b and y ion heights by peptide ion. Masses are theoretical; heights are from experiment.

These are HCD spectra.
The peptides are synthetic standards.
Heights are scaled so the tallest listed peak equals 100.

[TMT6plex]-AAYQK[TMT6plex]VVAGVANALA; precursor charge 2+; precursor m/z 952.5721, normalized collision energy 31
203.139 = 4 "y2"
274.176 = 1 "y3"
301.207 = 11 "b1"
372.244 = 10 "b2"
388.219 = 1 "y4"
459.256 = 1 "y5"
535.308 = 6 "b3"
609.884 = 36 "b7++"
615.346 = 1 "y7"
645.403 = 34 "b8++"
663.366 = 4 "b4"
673.913 = 49 "b9++"
686.383 = 2 "y8"
723.448 = 62 "b10++"
758.966 = 48 "b11++"
815.988 = 83 "b12++"
851.506 = 100 "b13++"
908.048 = 37 "b14++"
1020.624 = 3 "b5"
1119.693 = 5 "b6"
1218.761 = 6 "b7"
1289.798 = 4 "b8"
1346.820 = 2 "b9"
1445.888 = 2 "b10"

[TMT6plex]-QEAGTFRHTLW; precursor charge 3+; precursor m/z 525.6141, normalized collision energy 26
205.097 = 24 "y1"
318.181 = 7 "y2"
358.229 = 1 "b1"
430.232 = 1 "y6++"
487.271 = 6 "b2"
510.277 = 8 "b7++"
544.785 = 2 "y9++"
558.308 = 2 "b3"
578.807 = 21 "b8++"
615.330 = 7 "b4"
629.331 = 47 "b9++"
685.873 = 100 "b10++"
712.389 = 2 "y5"
716.378 = 2 "b5"
859.457 = 3 "y6"
1017.526 = 2 "y8"

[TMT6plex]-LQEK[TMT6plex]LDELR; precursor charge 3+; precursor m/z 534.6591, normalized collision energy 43
175.119 = 76 "y1"
288.203 = 100 "y2"
343.254 = 24 "b1"
417.246 = 57 "y3"
471.313 = 19 "b2"
479.310 = 27 "b4++"
501.811 = 6 "y6++"
532.273 = 6 "y4"
535.852 = 7 "b5++"
566.332 = 4 "y7++"
593.366 = 89 "b6++"
600.355 = 14 "b3"
630.361 = 9 "y8++"
645.357 = 6 "y5"
657.887 = 25 "b7++"
1131.657 = 3 "y7"

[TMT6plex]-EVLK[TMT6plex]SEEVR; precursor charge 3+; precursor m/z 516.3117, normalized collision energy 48
175.119 = 100 "y1"
274.187 = 95 "y2"
359.213 = 49 "b1"
403.230 = 15 "y3"
458.281 = 40 "b2"
464.815 = 20 "b4++"
488.785 = 2 "y6++"
508.331 = 12 "b5++"
532.273 = 4 "y4"
545.327 = 4 "y7++"
571.365 = 19 "b3"
572.853 = 19 "b6++"
594.861 = 5 "y8++"
619.305 = 11 "y5"
637.374 = 7 "b7++"
1089.646 = 3 "y7"

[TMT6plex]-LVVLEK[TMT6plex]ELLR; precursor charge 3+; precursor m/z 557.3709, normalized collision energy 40
175.119 = 98 "y1"
288.203 = 10 "y2"
343.254 = 51 "b1"
401.287 = 29 "y3"
442.323 = 49 "b2"
444.297 = 21 "y5++"
508.819 = 4 "y6++"
530.330 = 8 "y4"
541.391 = 51 "b3"
565.361 = 11 "y7++"
570.891 = 35 "b6++"
614.895 = 24 "y8++"
635.413 = 100 "b7++"
654.475 = 21 "b4"
664.429 = 40 "y9++"
691.955 = 36 "b8++"
748.497 = 25 "b9++"
783.518 = 17 "b5"
887.588 = 7 "y5"
1016.630 = 9 "y6"
1129.714 = 16 "y7"
1228.783 = 14 "y8"
1269.818 = 1 "b7"
1327.851 = 7 "y9"

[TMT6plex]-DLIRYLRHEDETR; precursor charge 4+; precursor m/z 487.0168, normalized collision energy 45
175.119 = 58 "y1"
276.167 = 38 "y2"
345.197 = 100 "b1"
364.237 = 12 "b4++"
387.243 = 2 "b7+++"
393.672 = 3 "y6++"
405.209 = 19 "y3"
445.768 = 2 "b5++"
458.281 = 37 "b2"
475.944 = 2 "b9+++"
502.311 = 5 "b6++"
514.286 = 10 "b10+++"
520.236 = 12 "y4"
528.265 = 4 "y8++"
534.290 = 6 "y12+++"
571.365 = 9 "b3"
580.361 = 2 "b7++"
609.797 = 8 "y9++"
649.279 = 9 "y5"
786.338 = 6 "y6"

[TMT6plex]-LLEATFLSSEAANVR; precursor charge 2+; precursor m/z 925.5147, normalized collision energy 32
175.119 = 35 "y1"
274.187 = 6 "y2"
343.254 = 100 "b1"
388.230 = 6 "y3"
456.338 = 57 "b2"
459.267 = 5 "y4"
530.305 = 44 "y5"
585.381 = 77 "b3"
656.418 = 40 "b4"
659.347 = 5 "y6"
746.379 = 14 "y7"
757.466 = 35 "b5"
833.411 = 36 "y8"
904.534 = 40 "b6"
946.495 = 31 "y9"
1017.618 = 33 "b7"
1093.564 = 30 "y10"
1104.650 = 14 "b8"
1191.682 = 5 "b9"
1194.611 = 38 "y11"
1265.648 = 54 "y12"
1320.725 = 12 "b10"
1391.762 = 10 "b11"
1394.691 = 48 "y13"
1462.799 = 7 "b12"
1507.775 = 60 "y14"
1576.842 = 5 "b13"
1675.910 = 9 "b14"

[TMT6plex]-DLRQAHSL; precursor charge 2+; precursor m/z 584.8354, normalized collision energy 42
110.071 = 100 "Imm-H"
132.102 = 3 "y1"
219.134 = 6 "y2"
345.197 = 38 "b1"
356.193 = 14 "y3"
371.724 = 10 "b4++"
407.243 = 10 "b5++"
427.230 = 3 "y4"
458.281 = 8 "b2"
475.772 = 22 "b6++"
519.288 = 11 "b7++"
614.382 = 11 "b3"
711.390 = 18 "y6"
742.441 = 3 "b4"
813.478 = 6 "b5"
824.474 = 46 "y7"